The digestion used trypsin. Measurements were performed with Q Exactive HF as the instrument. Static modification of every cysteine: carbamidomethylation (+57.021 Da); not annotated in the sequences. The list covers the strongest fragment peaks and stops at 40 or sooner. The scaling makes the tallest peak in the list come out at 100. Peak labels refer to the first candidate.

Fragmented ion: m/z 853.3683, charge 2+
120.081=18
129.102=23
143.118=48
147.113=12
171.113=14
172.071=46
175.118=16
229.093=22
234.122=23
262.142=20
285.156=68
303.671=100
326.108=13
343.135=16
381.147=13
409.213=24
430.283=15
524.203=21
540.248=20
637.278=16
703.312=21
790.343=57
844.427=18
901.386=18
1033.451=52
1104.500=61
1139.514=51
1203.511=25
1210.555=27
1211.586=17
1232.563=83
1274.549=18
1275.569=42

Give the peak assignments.
y1 (147.11), y2 (262.14), y3 (409.21), y4 (540.25), y5 (703.31), y6 (790.34), y10 (1104.50), y12 (1232.56), b2 (172.07), b3 (229.09), b4 (343.14), y1-H2O (129.10), b4-NH3 (326.11), imm F (120.08)

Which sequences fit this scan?
1) NGGNMGAAGSVSYMFDK, very high, 99%

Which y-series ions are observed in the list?
y1, y2, y3, y4, y5, y6, y10 and y12.

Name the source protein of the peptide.
Probable transcriptional regulatory protein SMU_1789c (SMU_1789c, Q8DSJ4), residues 117 to 133.

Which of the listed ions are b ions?
b2, b3 and b4.